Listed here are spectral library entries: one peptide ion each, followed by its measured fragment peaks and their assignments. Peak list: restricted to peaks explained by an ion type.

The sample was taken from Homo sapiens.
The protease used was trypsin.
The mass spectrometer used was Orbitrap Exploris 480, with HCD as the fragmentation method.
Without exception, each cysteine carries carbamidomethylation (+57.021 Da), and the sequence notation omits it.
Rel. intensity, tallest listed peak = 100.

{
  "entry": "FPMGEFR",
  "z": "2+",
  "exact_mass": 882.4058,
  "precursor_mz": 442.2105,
  "msms": [[639.293, 100, "y(5)"], [120.081, 71, "F immonium"], [368.677, 59, "y(6)^2"], [508.252, 51, "y(4)"], [736.346, 34, "y(6)"], [201.106, 24, "internal PM-CO"], [175.119, 19, "y(1)"], [322.188, 18, "y(2)"], [217.134, 16, "a(2)"], [229.102, 6, "internal PM"], [245.129, 6, "b(2)"], [305.161, 5, "y(2)-NH3"], [158.093, 4, "y(1)-NH3"], [451.231, 3, "y(3)"], [622.266, 3, "y(5)-NH3"], [415.166, 3, "internal PMGE"]]
}
P(correct): 99%